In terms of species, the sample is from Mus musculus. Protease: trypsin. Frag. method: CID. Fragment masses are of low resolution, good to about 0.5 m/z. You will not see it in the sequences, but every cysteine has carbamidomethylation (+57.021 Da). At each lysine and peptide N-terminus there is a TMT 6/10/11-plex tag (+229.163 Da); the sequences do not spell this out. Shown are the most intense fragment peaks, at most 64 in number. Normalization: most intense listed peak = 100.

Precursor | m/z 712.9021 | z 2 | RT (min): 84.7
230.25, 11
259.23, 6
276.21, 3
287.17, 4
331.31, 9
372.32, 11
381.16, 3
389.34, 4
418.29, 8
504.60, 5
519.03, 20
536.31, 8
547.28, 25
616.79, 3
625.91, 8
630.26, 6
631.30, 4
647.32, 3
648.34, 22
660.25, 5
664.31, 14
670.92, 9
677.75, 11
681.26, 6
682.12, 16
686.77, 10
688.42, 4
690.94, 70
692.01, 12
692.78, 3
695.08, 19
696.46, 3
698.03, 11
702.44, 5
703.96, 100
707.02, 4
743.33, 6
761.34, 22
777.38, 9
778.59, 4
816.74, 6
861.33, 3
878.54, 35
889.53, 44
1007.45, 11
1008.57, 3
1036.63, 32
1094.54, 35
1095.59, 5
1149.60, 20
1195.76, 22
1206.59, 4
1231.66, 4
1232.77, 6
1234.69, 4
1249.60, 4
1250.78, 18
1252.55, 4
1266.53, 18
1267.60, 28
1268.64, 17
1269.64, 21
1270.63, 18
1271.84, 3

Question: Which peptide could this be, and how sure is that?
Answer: TSETIQFLTR, 99%

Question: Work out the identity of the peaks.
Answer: [(259.23, "y2-NH3+"), (276.21, "y2+"), (331.31, "b1+"), (372.32, "y3-NH3+"), (418.29, "b2+"), (536.31, "y4+"), (547.28, "b3+"), (630.26, "b4-H2O+"), (647.32, "y5-NH3+"), (648.34, "b4+"), (664.31, "y5+"), (703.96, "parent-H2O++"), (743.33, "b5-H2O+"), (761.34, "b5+"), (777.38, "y6+"), (878.54, "y7+"), (889.53, "b6+"), (1007.45, "y8+"), (1036.63, "b7+"), (1094.54, "y9+"), (1095.59, "y9+ isotope"), (1149.60, "b8+"), (1232.77, "b9-H2O+"), (1250.78, "b9+")]

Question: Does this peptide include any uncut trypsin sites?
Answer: It has none.

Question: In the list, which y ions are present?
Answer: y2, y4, y5, y6, y7, y8 and y9.